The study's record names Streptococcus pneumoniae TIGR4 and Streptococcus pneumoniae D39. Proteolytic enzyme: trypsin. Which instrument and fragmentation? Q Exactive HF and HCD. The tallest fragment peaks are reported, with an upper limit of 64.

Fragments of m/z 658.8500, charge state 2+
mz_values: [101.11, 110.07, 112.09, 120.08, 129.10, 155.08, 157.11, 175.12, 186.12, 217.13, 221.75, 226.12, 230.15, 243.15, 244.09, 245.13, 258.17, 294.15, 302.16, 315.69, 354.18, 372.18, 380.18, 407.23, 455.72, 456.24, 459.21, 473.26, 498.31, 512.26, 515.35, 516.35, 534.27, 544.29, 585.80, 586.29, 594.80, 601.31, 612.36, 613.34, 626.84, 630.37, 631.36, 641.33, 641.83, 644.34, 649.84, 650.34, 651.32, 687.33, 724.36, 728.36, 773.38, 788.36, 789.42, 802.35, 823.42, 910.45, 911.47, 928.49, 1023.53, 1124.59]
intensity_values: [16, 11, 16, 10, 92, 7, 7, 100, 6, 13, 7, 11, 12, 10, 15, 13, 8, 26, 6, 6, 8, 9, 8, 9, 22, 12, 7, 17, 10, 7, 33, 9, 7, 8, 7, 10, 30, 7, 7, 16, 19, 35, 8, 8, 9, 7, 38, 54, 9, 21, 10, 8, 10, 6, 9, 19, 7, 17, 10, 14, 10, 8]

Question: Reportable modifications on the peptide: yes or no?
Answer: Nope.

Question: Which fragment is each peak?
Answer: y1 175.12, y4 515.35, y5 630.37, y5++ 315.69, y8++ 473.26, y10++ 594.80, b2 243.15, b3 372.18, b4 459.21, b6 687.33, b7 802.35, y1-H2O 157.11, y4-NH3 498.31, y5-H2O 612.36, y5-NH3 613.34, y6-NH3 728.36, y8-NH3 928.49, y10-H2O++ 585.80, y10-NH3++ 586.29, b2-NH3 226.12, b3-H2O 354.18, a1 101.11, prec-H2O++ 649.84, prec-NH3++ 650.34, int NE 244.09, imm(R-NH3) 112.09

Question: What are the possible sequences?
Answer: KNESLDDALRR (0.99)

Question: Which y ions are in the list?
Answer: y1, y4, y5, y8 and y10.